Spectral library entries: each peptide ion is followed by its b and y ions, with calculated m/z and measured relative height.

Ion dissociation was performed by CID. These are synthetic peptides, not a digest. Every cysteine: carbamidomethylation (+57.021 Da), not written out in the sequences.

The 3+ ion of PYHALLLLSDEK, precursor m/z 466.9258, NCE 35
m_z 147.1128; ab 2; id y1
m_z 199.5948; ab 11; id b3²⁺
m_z 235.1133; ab 2; id b4²⁺
m_z 261.1234; ab 2; id b2
m_z 276.1554; ab 31; id y2
m_z 291.6554; ab 16; id b5²⁺
m_z 296.1529; ab 16; id y5²⁺
m_z 348.1974; ab 39; id b6²⁺
m_z 352.6949; ab 26; id y6²⁺
m_z 391.1823; ab 64; id y3
m_z 398.1823; ab 6; id b3
m_z 404.7394; ab 81; id b7²⁺
m_z 409.2369; ab 12; id y7²⁺
m_z 469.2194; ab 1; id b4
m_z 478.2144; ab 72; id y4
m_z 501.2975; ab 2; id y9²⁺
m_z 504.7975; ab 8; id b9²⁺
m_z 562.3110; ab 30; id b10²⁺
m_z 569.8270; ab 5; id y10²⁺
m_z 582.3035; ab 35; id b5
m_z 591.2985; ab 100; id y5
m_z 626.8323; ab 4; id b11²⁺
m_z 651.3586; ab 2; id y11²⁺
m_z 695.3875; ab 51; id b6
m_z 704.3825; ab 40; id y6
m_z 808.4716; ab 34; id b7
m_z 817.4666; ab 13; id y7

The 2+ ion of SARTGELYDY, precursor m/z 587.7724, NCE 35
m_z 182.0812; ab 10; id y1
m_z 237.1270; ab 2; id b5²⁺
m_z 297.1081; ab 37; id y2
m_z 315.1775; ab 6; id b3
m_z 358.1903; ab 1; id b7²⁺
m_z 416.2252; ab 4; id b4
m_z 439.7220; ab 6; id b8²⁺
m_z 460.1714; ab 19; id y3
m_z 473.2467; ab 3; id b5
m_z 497.2354; ab 100; id b9²⁺
m_z 544.2563; ab 1; id y9²⁺
m_z 573.2555; ab 10; id y4
m_z 602.2892; ab 19; id b6
m_z 702.2981; ab 2; id y5
m_z 715.3734; ab 47; id b7
m_z 759.3196; ab 2; id y6
m_z 860.3672; ab 9; id y7
m_z 878.4366; ab 86; id b8
m_z 993.4636; ab 49; id b9
m_z 1016.4683; ab 3; id y8

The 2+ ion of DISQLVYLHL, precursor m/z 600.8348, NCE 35
m_z 229.1183; ab 8; id b2
m_z 269.1608; ab 8; id y2
m_z 316.1503; ab 2; id b3
m_z 382.2449; ab 9; id y3
m_z 443.2633; ab 1; id y7²⁺
m_z 444.2089; ab 5; id b4
m_z 486.7793; ab 27; id y8²⁺
m_z 535.2875; ab 39; id b9²⁺
m_z 543.3213; ab 3; id y9²⁺
m_z 545.3082; ab 100; id y4
m_z 557.2930; ab 33; id b5
m_z 644.3766; ab 36; id y5
m_z 656.3614; ab 63; id b6
m_z 757.4607; ab 20; id y6
m_z 819.4247; ab 7; id b7
m_z 885.5193; ab 7; id y7
m_z 932.5088; ab 13; id b8
m_z 972.5513; ab 33; id y8
m_z 1069.5676; ab 5; id b9

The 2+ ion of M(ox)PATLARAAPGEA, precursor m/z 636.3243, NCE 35
m_z 245.0954; ab 4; id b2
m_z 276.1190; ab 1; id y3
m_z 316.1326; ab 3; id b3
m_z 373.1718; ab 63; id y4
m_z 417.1802; ab 2; id b4
m_z 444.2089; ab 5; id y5
m_z 450.2420; ab 3; id b9²⁺
m_z 498.7684; ab 4; id b10²⁺
m_z 515.2460; ab 1; id y6
m_z 527.2791; ab 2; id b11²⁺
m_z 530.2643; ab 3; id b5
m_z 591.8004; ab 35; id b12²⁺
m_z 601.3014; ab 4; id b6
m_z 671.3471; ab 4; id y7
m_z 742.3842; ab 9; id y8
m_z 757.4025; ab 2; id b7
m_z 828.4396; ab 5; id b8
m_z 855.4683; ab 7; id y9
m_z 899.4767; ab 100; id b9
m_z 956.5160; ab 12; id y10
m_z 1027.5531; ab 5; id y11

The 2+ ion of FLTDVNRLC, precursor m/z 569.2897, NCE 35
m_z 179.0485; ab 19; id y1
m_z 261.1598; ab 38; id b2
m_z 292.1326; ab 13; id y2
m_z 362.2074; ab 9; id b3
m_z 439.2134; ab 26; id y7²⁺
m_z 448.2337; ab 9; id y3
m_z 477.2344; ab 9; id b4
m_z 480.2691; ab 4; id b8²⁺
m_z 495.7555; ab 6; id y8²⁺
m_z 562.2766; ab 40; id y4
m_z 661.3450; ab 19; id y5
m_z 690.3457; ab 4; id b6
m_z 776.3719; ab 26; id y6
m_z 846.4468; ab 21; id b7
m_z 877.4196; ab 100; id y7
m_z 959.5309; ab 51; id b8

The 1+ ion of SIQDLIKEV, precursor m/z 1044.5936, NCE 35
m_z 329.1819; ab 2; id b3
m_z 375.2238; ab 9; id y3
m_z 444.2089; ab 6; id b4
m_z 488.3079; ab 6; id y4
m_z 557.2930; ab 27; id b5
m_z 601.3920; ab 4; id y5
m_z 670.3770; ab 27; id b6
m_z 716.4189; ab 5; id y6
m_z 798.4720; ab 5; id b7
m_z 844.4775; ab 2; id y7
m_z 927.5146; ab 100; id b8

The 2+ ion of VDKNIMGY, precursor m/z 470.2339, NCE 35
m_z 182.0812; ab 44; id y1
m_z 215.1026; ab 22; id b2
m_z 229.1239; ab 1; id b4²⁺
m_z 239.1026; ab 73; id y2
m_z 343.1976; ab 3; id b3
m_z 351.1862; ab 7; id b6²⁺
m_z 370.1431; ab 39; id y3
m_z 379.6969; ab 11; id b7²⁺
m_z 420.6996; ab 1; id y7²⁺
m_z 457.2405; ab 3; id b4
m_z 483.2272; ab 2; id y4
m_z 570.3246; ab 33; id b5
m_z 597.2701; ab 8; id y5
m_z 701.3651; ab 100; id b6
m_z 725.3651; ab 55; id y6
m_z 758.3865; ab 41; id b7
m_z 840.3920; ab 28; id y7

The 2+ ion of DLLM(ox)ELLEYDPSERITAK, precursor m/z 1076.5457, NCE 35
m_z 489.2378; ab 1; id b4
m_z 588.3828; ab 4; id y5
m_z 618.2803; ab 4; id b5
m_z 717.4254; ab 1; id y6
m_z 731.3644; ab 7; id b6
m_z 767.9092; ab 1; id y13²⁺
m_z 832.4305; ab 1; id y14²⁺
m_z 844.4485; ab 8; id b7
m_z 860.9086; ab 2; id b14²⁺
m_z 901.5101; ab 100; id y8
m_z 905.9482; ab 4; id y15²⁺
m_z 962.4902; ab 4; id y16²⁺
m_z 973.4911; ab 11; id b8
m_z 1003.4930; ab 1; id b17²⁺
m_z 1016.5371; ab 11; id y9
m_z 1019.0323; ab 12; id y17²⁺
m_z 1136.5544; ab 8; id b9
m_z 1179.6005; ab 16; id y10
m_z 1251.5813; ab 5; id b10
m_z 1308.6431; ab 16; id y11
m_z 1421.7271; ab 12; id y12
m_z 1534.8112; ab 5; id y13
m_z 1663.8538; ab 2; id y14
m_z 1833.8939; ab 2; id b15
m_z 1934.9415; ab 2; id b16